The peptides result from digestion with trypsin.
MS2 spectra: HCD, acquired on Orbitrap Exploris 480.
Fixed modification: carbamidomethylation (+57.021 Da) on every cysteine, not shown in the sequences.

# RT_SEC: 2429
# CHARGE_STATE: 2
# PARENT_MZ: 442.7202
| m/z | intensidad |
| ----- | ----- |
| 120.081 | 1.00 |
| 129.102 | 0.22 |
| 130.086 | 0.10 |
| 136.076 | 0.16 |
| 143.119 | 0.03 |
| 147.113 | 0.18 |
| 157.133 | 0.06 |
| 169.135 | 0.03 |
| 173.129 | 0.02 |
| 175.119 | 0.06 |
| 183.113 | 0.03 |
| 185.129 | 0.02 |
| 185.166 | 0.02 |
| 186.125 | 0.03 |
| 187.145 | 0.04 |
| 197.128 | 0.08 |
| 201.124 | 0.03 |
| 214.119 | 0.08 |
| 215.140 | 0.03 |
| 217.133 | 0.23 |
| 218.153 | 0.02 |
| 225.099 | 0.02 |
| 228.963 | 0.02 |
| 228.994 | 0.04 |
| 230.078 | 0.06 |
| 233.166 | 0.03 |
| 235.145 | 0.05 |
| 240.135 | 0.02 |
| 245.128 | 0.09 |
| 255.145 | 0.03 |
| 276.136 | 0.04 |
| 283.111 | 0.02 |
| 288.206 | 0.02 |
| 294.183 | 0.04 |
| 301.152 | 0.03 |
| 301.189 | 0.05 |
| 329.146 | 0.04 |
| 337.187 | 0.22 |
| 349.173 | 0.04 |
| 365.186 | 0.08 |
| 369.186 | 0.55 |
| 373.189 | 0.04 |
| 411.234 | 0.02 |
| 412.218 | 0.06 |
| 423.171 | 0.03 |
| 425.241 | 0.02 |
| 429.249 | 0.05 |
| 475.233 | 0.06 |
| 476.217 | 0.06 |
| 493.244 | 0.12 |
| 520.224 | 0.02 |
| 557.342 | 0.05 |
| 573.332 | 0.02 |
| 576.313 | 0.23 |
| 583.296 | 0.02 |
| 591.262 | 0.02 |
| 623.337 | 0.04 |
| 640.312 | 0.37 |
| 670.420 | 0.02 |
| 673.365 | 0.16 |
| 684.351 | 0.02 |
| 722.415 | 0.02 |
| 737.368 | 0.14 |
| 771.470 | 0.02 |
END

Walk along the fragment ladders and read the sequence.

A neutral mass of 883.426 Da follows from the precursor at m/z 442.7202 with charge 2+.

y series (read from the C-terminus; start 19.018, water plus a proton):
y1 147.113: +128.095 = K
y2 218.153: +71.040 = A
y3 365.186: +147.033 = M(+15.99)
y4 493.244: +128.058 = Q
y5 640.312: +147.068 = F
y6 737.368: +97.056 = P
MH+ - last y ion: 147.07 = F

The assignment is FPFQM[Oxidation]AK, and calculation gives its mass as 883.426 Da.

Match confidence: very strong
Matched peaks:
y1: 147.11
y2: 218.15
y3: 365.19
y4: 493.24
y5: 640.31
y6: 737.37
y6++: 369.19
b2: 245.13
y1-H2O: 129.10
y1-NH3: 130.09
y2-NH3: 201.12
y3-CH4SO: 301.19
y4-CH4SO: 429.25
y4-H2O: 475.23
y4-NH3: 476.22
y5-CH4SO: 576.31
y6-CH4SO: 673.37
y6-CH4SO++: 337.19
a2: 217.13
internal FQ: 276.14
internal PFQ: 373.19
internal FQM[Oxidation]: 423.17
internal PFQM[Oxidation]: 520.22
internal PFQM[Oxidation]A: 591.26
immonium F: 120.08